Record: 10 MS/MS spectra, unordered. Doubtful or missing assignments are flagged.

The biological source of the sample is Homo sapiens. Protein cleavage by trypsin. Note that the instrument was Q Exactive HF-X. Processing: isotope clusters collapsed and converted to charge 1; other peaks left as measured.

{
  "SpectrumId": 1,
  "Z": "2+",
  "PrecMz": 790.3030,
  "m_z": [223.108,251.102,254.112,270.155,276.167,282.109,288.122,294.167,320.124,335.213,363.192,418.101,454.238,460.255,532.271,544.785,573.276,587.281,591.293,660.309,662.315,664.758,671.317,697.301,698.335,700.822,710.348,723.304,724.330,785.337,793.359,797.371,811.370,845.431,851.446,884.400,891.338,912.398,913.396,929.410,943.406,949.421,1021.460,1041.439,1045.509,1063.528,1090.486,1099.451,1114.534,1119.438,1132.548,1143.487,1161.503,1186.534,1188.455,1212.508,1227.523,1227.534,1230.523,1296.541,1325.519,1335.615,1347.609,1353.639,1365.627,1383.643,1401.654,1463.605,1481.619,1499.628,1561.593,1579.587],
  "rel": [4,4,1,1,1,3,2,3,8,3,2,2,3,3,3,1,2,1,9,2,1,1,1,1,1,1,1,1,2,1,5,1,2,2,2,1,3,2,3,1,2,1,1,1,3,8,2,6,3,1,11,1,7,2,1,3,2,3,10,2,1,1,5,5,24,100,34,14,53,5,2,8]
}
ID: RHS[+79.9663]HSHS[+79.9663]PMSTR
Estimated confidence: 80%
Could also be: RHS[+79.9663]HSHSPMS[+79.9663]TR 5%
The site of the modification is ambiguous.
Peak assignments for the leading candidate: 591.293 = y5; 294.167 = b2; 891.338 = b7-H3PO4; 724.330 = b6-H3PO4; 660.309 = y6-H3PO4; 573.276 = y5-H2O; 797.371 = y7-H3PO4; 1188.455 = y10-H3PO4; 587.281 = b5-H3PO4; 276.167 = y2; 1021.460 = y9-H3PO4; 1325.519 = y11-H3PO4; 1119.438 = y9; 884.400 = y8-H3PO4

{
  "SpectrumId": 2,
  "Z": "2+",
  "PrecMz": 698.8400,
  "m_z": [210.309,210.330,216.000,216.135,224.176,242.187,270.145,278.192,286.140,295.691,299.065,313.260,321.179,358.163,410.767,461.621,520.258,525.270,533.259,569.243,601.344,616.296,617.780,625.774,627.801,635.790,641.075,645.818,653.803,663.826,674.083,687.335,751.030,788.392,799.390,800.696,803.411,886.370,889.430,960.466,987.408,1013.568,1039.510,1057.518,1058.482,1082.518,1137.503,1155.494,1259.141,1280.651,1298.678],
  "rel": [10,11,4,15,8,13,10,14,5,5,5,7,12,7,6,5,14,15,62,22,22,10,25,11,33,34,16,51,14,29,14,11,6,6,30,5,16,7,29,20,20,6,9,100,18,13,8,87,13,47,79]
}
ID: KLPATTAT[+79.9663]PDSSK
Estimated confidence: 90%
Could also be: KLPATT[+79.9663]ATPDSSK 5%
The site of the modification is ambiguous.
Peak assignments for the leading candidate: 1057.518 = y11-H3PO4; 1155.494 = y11; 533.259 = y5; 889.430 = y9-H3PO4; 569.243 = y11-H2O++; 987.408 = y9; 960.466 = y10-H3PO4; 1058.482 = b10-H2O; 216.135 = y2-H2O; 242.187 = b2; 321.179 = y3; 687.335 = y7-H3PO4; 616.296 = y6-H3PO4; 270.145 = internal PAT; 1137.503 = y11-H2O; 224.176 = b2-H2O; 886.370 = y8; 788.392 = y8-H3PO4

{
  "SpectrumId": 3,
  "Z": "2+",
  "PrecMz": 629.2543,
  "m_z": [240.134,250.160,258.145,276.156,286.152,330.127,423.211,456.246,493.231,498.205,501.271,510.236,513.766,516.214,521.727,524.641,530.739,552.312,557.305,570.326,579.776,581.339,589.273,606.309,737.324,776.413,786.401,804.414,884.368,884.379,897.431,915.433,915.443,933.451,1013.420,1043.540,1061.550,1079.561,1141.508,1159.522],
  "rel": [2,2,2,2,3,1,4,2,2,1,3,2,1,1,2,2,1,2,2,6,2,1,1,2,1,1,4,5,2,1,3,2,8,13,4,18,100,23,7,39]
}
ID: REHS[+79.9663]PS[+79.9663]KEK
Estimated confidence: 90%
Peak assignments: 570.326 = y5-H3PO4; 423.211 = b3; 1013.420 = b8-H3PO4; 286.152 = b2; 258.145 = y2-H2O; 276.156 = y2; 589.273 = b5-H3PO4; 884.379 = b7-H3PO4; 737.324 = y6-H3PO4

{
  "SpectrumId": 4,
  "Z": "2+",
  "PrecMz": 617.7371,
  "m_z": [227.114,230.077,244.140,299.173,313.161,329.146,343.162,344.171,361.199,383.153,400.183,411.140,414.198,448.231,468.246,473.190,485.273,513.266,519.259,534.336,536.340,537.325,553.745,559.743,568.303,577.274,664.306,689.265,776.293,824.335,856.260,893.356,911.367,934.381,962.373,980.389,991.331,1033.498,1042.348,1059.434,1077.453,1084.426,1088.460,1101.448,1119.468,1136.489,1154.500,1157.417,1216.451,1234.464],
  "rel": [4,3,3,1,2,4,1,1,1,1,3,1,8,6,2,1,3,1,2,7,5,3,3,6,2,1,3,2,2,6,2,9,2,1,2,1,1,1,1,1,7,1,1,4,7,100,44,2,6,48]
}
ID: SRS[+79.9663]C[+57.0215]SESWR
Estimated confidence: 90%
Peak assignments: 1234.464 = prec; 893.356 = y7-H3PO4; 448.231 = y3; 824.335 = y6; 227.114 = b2-NH3; 664.306 = y5; 244.140 = b2; 689.265 = b6-H3PO4; 776.293 = b7-H3PO4; 962.373 = b8-H3PO4; 313.161 = b3-H3PO4; 856.260 = b7-H2O; 577.274 = y4; 344.171 = y2-NH3; 411.140 = b3; 361.199 = y2; 473.190 = b4-H3PO4; 1042.348 = b8-H2O; 991.331 = y7

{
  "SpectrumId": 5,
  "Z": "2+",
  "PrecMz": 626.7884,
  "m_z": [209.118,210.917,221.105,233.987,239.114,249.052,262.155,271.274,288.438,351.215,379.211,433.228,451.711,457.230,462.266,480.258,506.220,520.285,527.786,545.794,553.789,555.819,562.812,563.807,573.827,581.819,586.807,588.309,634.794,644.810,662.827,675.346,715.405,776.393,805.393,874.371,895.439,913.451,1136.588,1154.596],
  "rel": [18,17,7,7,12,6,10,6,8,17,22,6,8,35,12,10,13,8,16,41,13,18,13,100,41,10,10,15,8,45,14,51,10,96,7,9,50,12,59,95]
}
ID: AGIHTSGS[+79.9663]LSSR
Estimated confidence: 60%
Could also be: AGIHTS[+79.9663]GSLSSR 20%; AGIHTSGSLS[+79.9663]SR 15%
The site of the modification is ambiguous.
Peak assignments for the leading candidate: 776.393 = y8-H3PO4; 675.346 = y7-H3PO4; 457.230 = y9-H3PO4++; 379.211 = b4; 351.215 = a4; 588.309 = y6-H3PO4; 506.220 = y9++; 913.451 = y9-H3PO4; 462.266 = y4; 480.258 = b5; 262.155 = y2; 874.371 = y8

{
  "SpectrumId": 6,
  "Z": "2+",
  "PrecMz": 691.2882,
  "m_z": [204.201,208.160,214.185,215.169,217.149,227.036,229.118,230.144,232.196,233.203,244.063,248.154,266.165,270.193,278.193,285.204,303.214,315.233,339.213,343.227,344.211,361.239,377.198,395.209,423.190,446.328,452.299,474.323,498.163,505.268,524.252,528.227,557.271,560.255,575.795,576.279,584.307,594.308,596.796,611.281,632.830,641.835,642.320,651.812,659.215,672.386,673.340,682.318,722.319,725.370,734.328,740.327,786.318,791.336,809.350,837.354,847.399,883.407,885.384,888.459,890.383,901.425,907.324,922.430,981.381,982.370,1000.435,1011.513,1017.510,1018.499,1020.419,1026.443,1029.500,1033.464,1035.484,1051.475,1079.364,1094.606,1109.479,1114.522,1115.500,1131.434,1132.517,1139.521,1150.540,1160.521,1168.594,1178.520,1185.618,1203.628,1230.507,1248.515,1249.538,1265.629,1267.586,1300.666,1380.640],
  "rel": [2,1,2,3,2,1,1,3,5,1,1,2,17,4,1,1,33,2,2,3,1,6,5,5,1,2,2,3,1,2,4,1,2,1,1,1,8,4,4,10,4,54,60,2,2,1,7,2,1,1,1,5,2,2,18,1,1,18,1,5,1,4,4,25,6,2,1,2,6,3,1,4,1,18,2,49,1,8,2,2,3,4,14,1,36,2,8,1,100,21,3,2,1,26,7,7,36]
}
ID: RIS[+79.9663]IC[+57.0215]S[+79.9663]SDKR
Estimated confidence: 65%
Could also be: RIS[+79.9663]IC[+57.0215]SS[+79.9663]DKR 25%
The site of the modification is ambiguous.
Peak assignments for the leading candidate: 303.214 = y2; 981.381 = b8-H3PO4; 270.193 = b2; 339.213 = b3-H3PO4; 452.299 = b4-H3PO4; 1109.479 = b9-H3PO4; 505.268 = y4; 847.399 = y7-H3PO4; 734.328 = y6-H3PO4; 1079.364 = b8; 285.204 = y2-H2O

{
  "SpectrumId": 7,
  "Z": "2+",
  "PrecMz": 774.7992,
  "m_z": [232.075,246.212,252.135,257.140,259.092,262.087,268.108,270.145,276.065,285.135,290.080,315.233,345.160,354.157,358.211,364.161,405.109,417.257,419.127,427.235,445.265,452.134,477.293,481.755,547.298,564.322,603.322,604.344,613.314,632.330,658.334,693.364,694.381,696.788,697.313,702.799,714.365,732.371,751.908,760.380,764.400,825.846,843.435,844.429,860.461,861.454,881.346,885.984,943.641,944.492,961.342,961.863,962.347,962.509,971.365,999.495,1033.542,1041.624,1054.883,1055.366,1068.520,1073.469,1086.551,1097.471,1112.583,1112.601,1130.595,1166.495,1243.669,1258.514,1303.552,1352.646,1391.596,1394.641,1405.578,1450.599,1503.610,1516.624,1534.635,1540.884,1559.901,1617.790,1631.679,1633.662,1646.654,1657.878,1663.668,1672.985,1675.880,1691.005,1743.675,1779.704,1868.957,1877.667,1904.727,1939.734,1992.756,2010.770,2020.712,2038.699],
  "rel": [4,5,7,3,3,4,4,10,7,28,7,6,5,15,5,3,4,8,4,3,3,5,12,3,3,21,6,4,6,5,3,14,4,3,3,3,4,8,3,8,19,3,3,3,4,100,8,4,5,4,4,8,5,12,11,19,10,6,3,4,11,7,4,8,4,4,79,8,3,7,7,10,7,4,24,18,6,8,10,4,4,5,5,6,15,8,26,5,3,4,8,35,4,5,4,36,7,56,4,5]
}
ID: FHS[+79.9663]PSTTWS[+79.9663]PNK
Estimated confidence: 40%
Could also be: FHS[+79.9663]PS[+79.9663]TTWSPNK 25%; FHS[+79.9663]PST[+79.9663]TWSPNK 25%
The site of the modification is ambiguous.
Peak assignments for the leading candidate: 285.135 = b2; 999.495 = y9-H3PO4; 354.157 = b3-H3PO4; 1097.471 = y9; 1166.495 = y10-H3PO4; 1303.552 = y11-H3PO4; 613.314 = y5-H3PO4; 358.211 = y3; 452.134 = b3; 714.365 = y6-H3PO4; 427.235 = y4-H3PO4; 257.140 = a2

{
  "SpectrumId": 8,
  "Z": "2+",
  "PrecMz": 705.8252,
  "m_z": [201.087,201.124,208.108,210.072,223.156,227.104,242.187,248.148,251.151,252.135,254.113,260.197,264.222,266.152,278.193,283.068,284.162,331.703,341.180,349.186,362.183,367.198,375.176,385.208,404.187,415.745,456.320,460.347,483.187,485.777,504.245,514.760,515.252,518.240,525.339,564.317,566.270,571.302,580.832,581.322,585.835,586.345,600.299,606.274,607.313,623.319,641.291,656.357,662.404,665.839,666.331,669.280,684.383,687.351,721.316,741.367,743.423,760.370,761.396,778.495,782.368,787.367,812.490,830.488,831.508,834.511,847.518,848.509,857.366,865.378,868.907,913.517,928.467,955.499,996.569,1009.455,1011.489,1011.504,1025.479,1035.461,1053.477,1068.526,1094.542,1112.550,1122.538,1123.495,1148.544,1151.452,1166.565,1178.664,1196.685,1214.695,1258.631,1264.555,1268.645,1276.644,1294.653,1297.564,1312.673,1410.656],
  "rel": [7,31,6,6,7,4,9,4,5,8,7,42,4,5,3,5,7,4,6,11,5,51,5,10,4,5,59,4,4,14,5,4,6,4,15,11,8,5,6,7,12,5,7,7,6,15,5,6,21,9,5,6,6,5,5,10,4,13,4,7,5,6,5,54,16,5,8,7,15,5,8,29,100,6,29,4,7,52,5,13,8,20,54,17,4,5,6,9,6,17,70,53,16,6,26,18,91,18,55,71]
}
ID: LSTT[+79.9663]PAHS[+79.9663]PVLK
Estimated confidence: 95%
Peak assignments: 928.467 = y8; 1410.656 = prec; 456.320 = y4; 830.488 = y8-H3PO4; 1011.504 = y9-H3PO4; 260.197 = y2; 201.124 = b2; 662.404 = y6-H3PO4; 1297.564 = y11; 1112.550 = y10-H3PO4; 857.366 = b8-H3PO4; 525.339 = y5-H3PO4; 623.319 = y5; 385.208 = b4-H3PO4; 242.187 = y2-H2O; 1151.452 = b10; 1053.477 = b10-H3PO4; 600.299 = y11-H3PO4++; 284.162 = b3-H2O; 669.280 = internal PAHS[+79.9663]PV; 1166.565 = b11-H3PO4; 415.745 = y8-H3PO4++; 483.187 = b4; 331.703 = y6-H3PO4++

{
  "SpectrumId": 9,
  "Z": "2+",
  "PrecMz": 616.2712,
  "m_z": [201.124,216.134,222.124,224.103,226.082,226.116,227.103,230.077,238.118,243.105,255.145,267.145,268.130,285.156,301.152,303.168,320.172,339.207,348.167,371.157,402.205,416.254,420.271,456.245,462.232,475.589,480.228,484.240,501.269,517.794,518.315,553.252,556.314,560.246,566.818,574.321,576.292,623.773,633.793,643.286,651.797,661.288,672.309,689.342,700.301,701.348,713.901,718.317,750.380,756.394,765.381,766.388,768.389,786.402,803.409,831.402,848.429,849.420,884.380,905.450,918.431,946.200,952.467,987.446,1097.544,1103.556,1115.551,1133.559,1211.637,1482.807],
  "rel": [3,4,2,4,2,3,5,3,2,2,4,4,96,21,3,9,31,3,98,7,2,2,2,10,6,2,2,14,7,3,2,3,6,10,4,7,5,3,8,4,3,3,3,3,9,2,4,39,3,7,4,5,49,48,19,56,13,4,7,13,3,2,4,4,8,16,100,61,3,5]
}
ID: [-17.0265]-QVHPDTGISS[+79.9663]K
Estimated confidence: 98%
Peak assignments: 348.167 = b3; 831.402 = b8; 786.402 = y8-H3PO4; 718.317 = b7; 320.172 = a3; 803.409 = a8; 484.240 = internal PDTGI; 560.246 = b5; 700.301 = b7-H2O; 303.168 = y3-H3PO4; 574.321 = y6-H3PO4; 884.380 = y8; 371.157 = internal PDTG; 462.232 = y9-H3PO4++; 216.134 = y2-H3PO4; 643.286 = b6-H2O; 987.446 = b10-H3PO4; 689.342 = y7-H3PO4; 918.431 = b9; 661.288 = b6; 672.309 = y6; 416.254 = y4-H3PO4

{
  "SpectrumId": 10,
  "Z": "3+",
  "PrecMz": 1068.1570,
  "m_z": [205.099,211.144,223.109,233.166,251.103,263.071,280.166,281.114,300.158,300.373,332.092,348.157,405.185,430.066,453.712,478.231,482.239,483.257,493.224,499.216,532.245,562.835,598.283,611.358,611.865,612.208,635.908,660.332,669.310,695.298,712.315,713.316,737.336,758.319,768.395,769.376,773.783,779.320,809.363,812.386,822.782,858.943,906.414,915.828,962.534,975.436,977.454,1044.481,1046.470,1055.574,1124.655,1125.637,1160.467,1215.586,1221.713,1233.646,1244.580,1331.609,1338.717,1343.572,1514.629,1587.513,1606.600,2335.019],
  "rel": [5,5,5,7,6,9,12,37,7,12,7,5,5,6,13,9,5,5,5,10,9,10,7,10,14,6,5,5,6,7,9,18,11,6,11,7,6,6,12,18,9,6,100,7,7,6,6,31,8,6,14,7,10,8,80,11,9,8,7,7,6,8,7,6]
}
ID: DM[+15.9949]S[+79.9663]PLS[+79.9663]ETEMALGKDVTPPPETEVVLIK
Estimated confidence: 25%
Could also be: DM[+15.9949]S[+79.9663]PLSETEMALGKDVT[+79.9663]PPPETEVVLIK 20%; DM[+15.9949]S[+79.9663]PLSET[+79.9663]EMALGKDVTPPPETEVVLIK 10%
The site of the modification is ambiguous.
Peak assignments for the leading candidate: 1221.713 = y11; 1124.655 = y10; 611.865 = y11++ 13C; 611.358 = y11++; 562.835 = y10++; 263.071 = b2; 332.092 = b3-H3PO4; 430.066 = b3